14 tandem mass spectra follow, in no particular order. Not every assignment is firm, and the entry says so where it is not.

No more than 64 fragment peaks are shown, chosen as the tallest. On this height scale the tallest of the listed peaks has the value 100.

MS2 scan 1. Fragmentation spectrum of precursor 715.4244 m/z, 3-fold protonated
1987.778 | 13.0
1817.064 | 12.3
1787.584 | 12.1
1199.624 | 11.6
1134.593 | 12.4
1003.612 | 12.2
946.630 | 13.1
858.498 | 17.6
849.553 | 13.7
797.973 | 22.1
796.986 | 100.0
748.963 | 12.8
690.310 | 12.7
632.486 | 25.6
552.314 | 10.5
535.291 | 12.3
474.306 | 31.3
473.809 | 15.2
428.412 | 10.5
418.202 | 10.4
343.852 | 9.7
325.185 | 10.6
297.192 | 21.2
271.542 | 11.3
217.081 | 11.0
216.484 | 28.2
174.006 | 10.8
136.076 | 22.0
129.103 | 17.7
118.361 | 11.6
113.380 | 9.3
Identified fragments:
  849.55 y8
  473.81 y9++ +P
  1003.61 y10 +G
  796.99 y17++
  325.19 b4
  552.31 b6 +NL
  129.10 y1-H2O
  535.29 b6-NH3
  297.19 a4
First choice: GPGLNLPPPIGGAGPPLGLPKPK - 0.60

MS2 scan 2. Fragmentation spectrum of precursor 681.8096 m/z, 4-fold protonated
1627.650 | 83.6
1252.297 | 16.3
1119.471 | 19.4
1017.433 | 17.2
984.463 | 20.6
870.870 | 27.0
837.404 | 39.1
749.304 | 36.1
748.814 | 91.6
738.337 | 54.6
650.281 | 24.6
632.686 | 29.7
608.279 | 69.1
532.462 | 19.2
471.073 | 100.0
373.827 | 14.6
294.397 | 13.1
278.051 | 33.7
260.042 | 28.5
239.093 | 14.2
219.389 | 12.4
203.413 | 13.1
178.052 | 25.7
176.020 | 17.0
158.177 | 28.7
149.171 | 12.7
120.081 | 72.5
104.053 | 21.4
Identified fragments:
  738.34 y6
  837.40 y7 +V
  984.46 y8 +F
  748.81 b13++
  1627.65 b14 +M
  870.87 b15++ +L
  104.05 imm M
  120.08 imm F
First choice: HGFIADNQMNHAC(+57.02)MLFVENYGQK - 0.60

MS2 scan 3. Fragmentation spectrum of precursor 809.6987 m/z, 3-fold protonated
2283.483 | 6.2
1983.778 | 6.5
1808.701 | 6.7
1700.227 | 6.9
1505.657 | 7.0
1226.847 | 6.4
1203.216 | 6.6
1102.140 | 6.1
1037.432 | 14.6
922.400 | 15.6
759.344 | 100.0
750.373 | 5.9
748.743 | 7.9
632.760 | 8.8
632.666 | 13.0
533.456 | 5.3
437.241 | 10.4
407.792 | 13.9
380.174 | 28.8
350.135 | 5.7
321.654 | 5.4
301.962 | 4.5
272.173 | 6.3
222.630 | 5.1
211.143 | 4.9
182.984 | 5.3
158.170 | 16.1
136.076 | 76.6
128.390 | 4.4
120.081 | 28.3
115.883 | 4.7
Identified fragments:
  272.17 y2 +PR
  759.34 y7
  380.17 y7++
  922.40 y8 +Y
  1037.43 y9 +D
  211.14 b2 +LP
  437.24 b4 +PE
  1505.66 b14
  350.14 int SFD
  120.08 imm F
  136.08 imm Y
First choice: LPPEPGLSDSYSFDYPSDMGPR - 0.90
Molecular formula: C108H155N25O37S
Theoretical neutral mass: 2426.0736 Da
Explained intensity: 67%
Source protein: Isoform 2 of Ribonucleoprotein PTB-binding 1 (RAVER1, Q8IY67-2)
Protein's organism: Homo sapiens
Residues whose order the peaks leave open: L1-P2, P3-E4, P5-F13, P16-G20, P21-R22

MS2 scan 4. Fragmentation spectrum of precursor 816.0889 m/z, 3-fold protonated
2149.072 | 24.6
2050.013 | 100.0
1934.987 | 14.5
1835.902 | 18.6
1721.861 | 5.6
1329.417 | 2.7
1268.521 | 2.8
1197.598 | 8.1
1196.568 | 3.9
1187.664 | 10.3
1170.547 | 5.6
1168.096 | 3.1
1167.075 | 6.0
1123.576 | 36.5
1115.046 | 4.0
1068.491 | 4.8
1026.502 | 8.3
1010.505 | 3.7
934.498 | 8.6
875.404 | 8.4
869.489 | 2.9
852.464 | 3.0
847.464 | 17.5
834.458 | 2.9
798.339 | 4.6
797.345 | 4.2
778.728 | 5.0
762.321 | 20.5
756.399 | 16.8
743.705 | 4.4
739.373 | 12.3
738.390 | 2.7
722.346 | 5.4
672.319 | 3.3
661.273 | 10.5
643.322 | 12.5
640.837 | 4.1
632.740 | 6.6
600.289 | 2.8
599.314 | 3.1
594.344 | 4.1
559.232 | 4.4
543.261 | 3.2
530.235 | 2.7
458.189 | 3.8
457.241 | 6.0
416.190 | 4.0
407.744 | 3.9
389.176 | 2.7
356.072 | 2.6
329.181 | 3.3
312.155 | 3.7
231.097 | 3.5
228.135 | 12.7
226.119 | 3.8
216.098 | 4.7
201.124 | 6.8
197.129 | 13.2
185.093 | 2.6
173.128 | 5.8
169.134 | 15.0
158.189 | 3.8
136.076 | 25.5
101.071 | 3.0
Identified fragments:
  934.50 y8
  1721.86 y15
  1835.90 y16 +N
  1934.99 y17 +V
  2050.01 y18 +D
  2149.07 y19 +V
  1123.58 y20++ +P
  1167.08 y21++ +S
  201.12 b2 +IS
  1115.05 y20-NH3++
  173.13 a2
  169.13 int PV-CO
  185.09 int SP
  197.13 int PV
  216.10 int TN
  228.14 int LN
  312.16 int PVD
  329.18 int LTN
First choice: ISPVDVNSRPSSC(+57.02)LTNFLLNGR - 0.90
Molecular formula: C104H172N32O34S
Theoretical neutral mass: 2445.2434 Da
Explained intensity: 50%
Source protein: Integrator complex subunit 13 (INTS13, Q9NVM9)
Protein's organism: Homo sapiens
Residues whose order the peaks leave open: S8-L14, T15-R22

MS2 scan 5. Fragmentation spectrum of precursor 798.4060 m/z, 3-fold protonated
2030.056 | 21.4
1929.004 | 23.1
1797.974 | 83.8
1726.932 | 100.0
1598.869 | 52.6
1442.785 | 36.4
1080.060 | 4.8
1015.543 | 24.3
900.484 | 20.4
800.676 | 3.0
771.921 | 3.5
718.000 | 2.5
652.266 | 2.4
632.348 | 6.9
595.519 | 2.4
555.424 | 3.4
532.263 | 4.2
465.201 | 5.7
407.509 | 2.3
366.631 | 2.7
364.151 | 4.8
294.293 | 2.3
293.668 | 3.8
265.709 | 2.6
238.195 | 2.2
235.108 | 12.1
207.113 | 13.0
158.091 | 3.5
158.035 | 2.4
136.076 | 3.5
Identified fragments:
  1442.79 y14
  1598.87 y16 +GV
  1726.93 y18 +GA
  1797.97 y19 +A
  1929.00 y20 +M
  2030.06 y21 +T
  1015.54 y21++
  1080.06 y22++ +E
  235.11 b2 +AY
  364.15 b3 +E
  465.20 b4 +T
  158.09 y1-NH3
  207.11 a2
  136.08 imm Y
First choice: AYETMAGAGVPFSANGRPLASGIR - 0.90
Molecular formula: C104H165N31O32S
Theoretical neutral mass: 2392.1958 Da
Explained intensity: 85%
Source protein: Metastasis-associated protein MTA2 (MTA2, O94776)
Protein's organism: Homo sapiens
Residues whose order the peaks leave open: A1-Y2, G7-A8, G9-V10, P11-R24

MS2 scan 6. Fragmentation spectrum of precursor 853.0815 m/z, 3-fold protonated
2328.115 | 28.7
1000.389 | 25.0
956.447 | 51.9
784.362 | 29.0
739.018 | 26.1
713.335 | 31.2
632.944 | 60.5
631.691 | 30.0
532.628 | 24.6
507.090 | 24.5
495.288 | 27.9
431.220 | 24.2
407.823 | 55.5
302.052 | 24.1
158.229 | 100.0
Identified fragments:
  713.34 y5
  784.36 y6 +A
  956.45 y8 +TA
First choice: EKQPMVPESLADYITAAYVEM(+15.99)R - 0.60

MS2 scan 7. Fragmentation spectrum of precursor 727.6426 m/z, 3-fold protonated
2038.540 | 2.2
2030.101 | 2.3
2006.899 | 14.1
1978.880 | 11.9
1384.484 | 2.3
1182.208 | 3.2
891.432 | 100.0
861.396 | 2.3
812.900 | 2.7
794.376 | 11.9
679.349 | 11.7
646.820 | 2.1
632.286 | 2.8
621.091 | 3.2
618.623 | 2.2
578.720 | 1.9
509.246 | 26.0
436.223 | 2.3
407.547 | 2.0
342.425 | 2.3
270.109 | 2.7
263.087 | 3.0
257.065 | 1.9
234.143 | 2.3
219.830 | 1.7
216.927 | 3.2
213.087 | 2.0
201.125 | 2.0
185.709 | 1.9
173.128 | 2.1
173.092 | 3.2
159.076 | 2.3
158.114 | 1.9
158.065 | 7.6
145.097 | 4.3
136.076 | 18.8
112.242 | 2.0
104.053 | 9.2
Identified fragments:
  509.25 y5
  679.35 y7 +GL
  794.38 y8 +D
  891.43 y9 +P
  159.08 int GT
  213.09 int PD
  270.11 int PDG
  104.05 imm M
  136.08 imm Y
First choice: MGMGNNYSGGYGTPDGLGGYGR - 0.60

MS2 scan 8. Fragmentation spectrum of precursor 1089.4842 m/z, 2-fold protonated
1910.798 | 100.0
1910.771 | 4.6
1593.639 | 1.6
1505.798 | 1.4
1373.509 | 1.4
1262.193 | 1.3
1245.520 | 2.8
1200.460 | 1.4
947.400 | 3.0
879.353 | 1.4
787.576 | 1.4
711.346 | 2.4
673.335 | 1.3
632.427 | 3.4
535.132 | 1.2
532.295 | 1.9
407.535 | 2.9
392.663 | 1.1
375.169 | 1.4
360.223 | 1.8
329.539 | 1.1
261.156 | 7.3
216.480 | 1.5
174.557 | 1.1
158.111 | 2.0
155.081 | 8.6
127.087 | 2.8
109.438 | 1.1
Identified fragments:
  261.16 y3 +GGK
  360.22 y4 +V
  711.35 y7 +YGM
  1245.52 y13
  1910.80 y20
  155.08 b2 +GP
  127.09 a2
First choice: GPIPGYGSGFSSGGMDYGMVGGK - 0.90
Molecular formula: C95H140N24O31S2
Theoretical neutral mass: 2176.9558 Da
Explained intensity: 77%
Source protein: Trinucleotide repeat-containing gene 6B protein (TNRC6B, Q9UPQ9)
Protein's organism: Homo sapiens
Residues whose order the peaks leave open: G1-P2, P4-F10, S11-D16, Y17-M19, G21-K23

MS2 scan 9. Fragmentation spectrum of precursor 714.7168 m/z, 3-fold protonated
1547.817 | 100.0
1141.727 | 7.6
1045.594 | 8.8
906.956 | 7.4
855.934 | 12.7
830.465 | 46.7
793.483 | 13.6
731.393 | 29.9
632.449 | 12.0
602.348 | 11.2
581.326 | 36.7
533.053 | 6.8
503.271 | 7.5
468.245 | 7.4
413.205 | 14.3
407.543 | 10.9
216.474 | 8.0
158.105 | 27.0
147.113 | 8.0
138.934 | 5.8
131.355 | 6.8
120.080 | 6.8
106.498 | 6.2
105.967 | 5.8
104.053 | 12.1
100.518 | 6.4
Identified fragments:
  147.11 y1 +K
  602.35 y5
  731.39 y6 +E
  830.47 y7 +V
  468.25 b4
  581.33 b5 +I
  793.48 b7 +IV
  104.05 imm M
First choice: IPEQIIVVDSSMVENEVIK - 0.90
Molecular formula: C94H160N22O32S
Theoretical neutral mass: 2141.1290 Da
Explained intensity: 39%
Source protein: General transcription factor 3C polypeptide 1 (GTF3C1, Q12789)
Protein's organism: Homo sapiens
Residues whose order the peaks leave open: I1-Q4, I6-V7, V8-M12, N15-I18

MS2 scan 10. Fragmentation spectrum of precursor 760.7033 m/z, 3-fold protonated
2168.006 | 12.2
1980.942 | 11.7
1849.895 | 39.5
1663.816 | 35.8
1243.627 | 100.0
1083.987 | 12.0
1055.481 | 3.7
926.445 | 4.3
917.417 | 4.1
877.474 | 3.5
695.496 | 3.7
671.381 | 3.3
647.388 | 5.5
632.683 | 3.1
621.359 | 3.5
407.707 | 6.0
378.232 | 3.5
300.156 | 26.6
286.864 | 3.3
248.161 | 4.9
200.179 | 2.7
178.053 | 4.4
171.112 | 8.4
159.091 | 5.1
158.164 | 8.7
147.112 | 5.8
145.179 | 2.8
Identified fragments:
  147.11 y1 +K
  248.16 y2 +T
  621.36 y5 +PYI
  1663.82 y14
  1849.90 y15 +W
  1980.94 y16 +M
  1055.48 y17++ +E
  171.11 b2 +LG
  300.16 b3 +E
  159.09 imm W
First choice: LGEMWNNLNDSEKQPYITK - 0.90
Molecular formula: C100H154N26O33S
Theoretical neutral mass: 2279.0892 Da
Explained intensity: 44%
Source protein: High mobility group protein B3 (HMGB3, O15347)
Protein's organism: Homo sapiens
Residues whose order the peaks leave open: L1-G2, N6-Q14, P15-I17

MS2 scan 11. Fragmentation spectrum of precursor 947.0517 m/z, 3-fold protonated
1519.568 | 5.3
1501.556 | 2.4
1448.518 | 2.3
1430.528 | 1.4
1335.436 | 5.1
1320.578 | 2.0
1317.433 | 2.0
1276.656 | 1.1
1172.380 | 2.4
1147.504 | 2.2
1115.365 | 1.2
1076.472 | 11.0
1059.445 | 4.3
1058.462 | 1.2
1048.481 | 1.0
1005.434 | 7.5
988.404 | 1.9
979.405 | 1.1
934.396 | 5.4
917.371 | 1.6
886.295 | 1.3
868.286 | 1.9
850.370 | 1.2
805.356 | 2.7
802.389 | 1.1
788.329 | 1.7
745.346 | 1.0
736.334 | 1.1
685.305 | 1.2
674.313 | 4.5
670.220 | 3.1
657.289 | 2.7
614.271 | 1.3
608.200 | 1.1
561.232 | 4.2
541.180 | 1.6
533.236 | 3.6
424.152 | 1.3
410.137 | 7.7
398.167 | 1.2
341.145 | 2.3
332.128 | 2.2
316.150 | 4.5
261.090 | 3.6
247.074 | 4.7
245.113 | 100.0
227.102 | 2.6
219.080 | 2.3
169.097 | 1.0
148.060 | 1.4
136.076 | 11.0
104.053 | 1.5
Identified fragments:
  148.06 y1 +E
  245.11 y2 +P
  316.15 y3 +A
  1320.58 y12
  247.07 b2 +DM
  410.14 b3 +Y
  541.18 b4 +M
  670.22 b5 +E
  886.30 b7 +SE
  1115.37 b10 +GGD
  1172.38 b11 +G
  1519.57 b14 +YLA
  227.10 y2-H2O
  1076.47 y10-H2O
  868.29 b7-H2O
  1317.43 b12-H2O
  1430.53 b13-H2O
  1501.56 b14-H2O
  219.08 a2
  169.10 int AP
  261.09 int ME
  332.13 int MEA
  341.15 int PEN
  398.17 int PENG
  424.15 int YME
  561.23 int PENGY
  674.31 int PENGYL
  104.05 imm M
  136.08 imm Y
First choice: DMYMESEGGDGYLAPENGYLMEAAPE - 0.99
Molecular formula: C121H175N27O46S3
Theoretical neutral mass: 2838.1347 Da
Explained intensity: 78%
Source protein: U1 small nuclear ribonucleoprotein 70 kDa (SNRNP70, P08621)
Protein's organism: Homo sapiens
Residues whose order the peaks leave open: D1-M2, S6-E7, G8-D10, Y12-A14, P15-A23

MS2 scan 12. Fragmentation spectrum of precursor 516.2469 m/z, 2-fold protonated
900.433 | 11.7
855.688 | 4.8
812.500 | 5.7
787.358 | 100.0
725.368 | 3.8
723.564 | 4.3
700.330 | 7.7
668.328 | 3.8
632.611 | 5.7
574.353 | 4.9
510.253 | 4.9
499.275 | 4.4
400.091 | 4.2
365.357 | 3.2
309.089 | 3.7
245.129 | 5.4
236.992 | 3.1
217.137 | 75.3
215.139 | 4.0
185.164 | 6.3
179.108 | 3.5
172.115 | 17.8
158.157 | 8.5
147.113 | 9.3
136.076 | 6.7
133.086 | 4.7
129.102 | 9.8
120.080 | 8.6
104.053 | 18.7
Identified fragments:
  147.11 y1 +K
  700.33 y6
  787.36 y7 +S
  900.43 y8 +L
  245.13 b2 +ML
  129.10 y1-H2O
  217.14 a2
  104.05 imm M
  120.08 imm F
First choice: MLSFGFSDK - 0.99
Molecular formula: C47H70N10O14S
Theoretical neutral mass: 1030.4794 Da
Explained intensity: 70%
Source protein: MORC family CW-type zinc finger protein 3 (MORC3, Q14149)
Protein's organism: Homo sapiens
Residues whose order the peaks leave open: F4-D8

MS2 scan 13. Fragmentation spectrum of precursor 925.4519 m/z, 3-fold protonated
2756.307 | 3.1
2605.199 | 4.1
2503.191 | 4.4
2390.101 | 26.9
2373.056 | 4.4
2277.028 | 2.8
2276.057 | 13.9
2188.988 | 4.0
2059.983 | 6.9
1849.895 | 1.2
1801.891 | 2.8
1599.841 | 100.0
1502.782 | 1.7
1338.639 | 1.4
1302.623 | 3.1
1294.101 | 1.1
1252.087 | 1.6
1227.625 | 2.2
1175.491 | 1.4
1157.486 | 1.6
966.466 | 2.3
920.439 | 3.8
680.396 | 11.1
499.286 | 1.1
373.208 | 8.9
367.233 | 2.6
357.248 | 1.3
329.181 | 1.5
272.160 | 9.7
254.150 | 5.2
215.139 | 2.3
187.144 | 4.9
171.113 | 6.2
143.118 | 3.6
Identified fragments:
  373.21 y3 +PEK
  680.40 y6 +PPL
  1502.78 y13
  1599.84 y14 +P
  1801.89 y16 +SD
  2059.98 y18 +EE
  2276.06 y20 +SE
  2390.10 y21 +N
  2503.19 y22 +L
  1252.09 y22++
  1302.62 y23++ +T
  171.11 b2 +VA
  272.16 b3 +T
  499.29 b5 +LN
  2373.06 y21-NH3
  1294.10 y23-NH3++
  254.15 b3-H2O
  367.23 b4-H2O
  1157.49 b11-H2O
  143.12 a2
  187.14 int TL-CO
  215.14 int TL
  329.18 int TLN
First choice: VATLNSEEESDPPTYKDAFPPLPEK - 0.90
Molecular formula: C124H188N28O44
Theoretical neutral mass: 2773.3334 Da
Explained intensity: 89%
Source protein: Vigilin (HDLBP, Q00341)
Protein's organism: Homo sapiens
Residues whose order the peaks leave open: V1-A2, S6-E7, S10-D11, P13-F19, P20-L22, P23-K25

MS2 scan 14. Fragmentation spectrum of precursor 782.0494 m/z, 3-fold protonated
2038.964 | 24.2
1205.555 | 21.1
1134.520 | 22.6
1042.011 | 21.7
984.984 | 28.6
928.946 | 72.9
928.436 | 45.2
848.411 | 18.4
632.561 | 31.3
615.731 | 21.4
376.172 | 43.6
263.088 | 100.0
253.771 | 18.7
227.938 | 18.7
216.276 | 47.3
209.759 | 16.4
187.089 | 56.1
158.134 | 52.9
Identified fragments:
  848.41 y7
  1134.52 y10 +SAQ
  1205.56 y11 +A
  928.44 y16++
  984.98 y17++ +L
  263.09 b2 +MM
  376.17 b3 +I
First choice: MMILYC(+57.02)TLLASAQSEAEKER - 0.90
Molecular formula: C99H166N26O33S3
Theoretical neutral mass: 2343.1273 Da
Explained intensity: 42%
Source protein: U5 small nuclear ribonucleoprotein 200 kDa helicase (SNRNP200, O75643)
Protein's organism: Homo sapiens
Residues whose order the peaks leave open: Y5-L9, S11-Q13, S14-R20

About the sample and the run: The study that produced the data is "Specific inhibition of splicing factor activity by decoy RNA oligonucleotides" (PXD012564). This sample is of Homo sapiens origin. Cleavage enzyme: trypsin. The instrument was Q Exactive. The software merged each recognised isotope cluster into one peak at charge 1.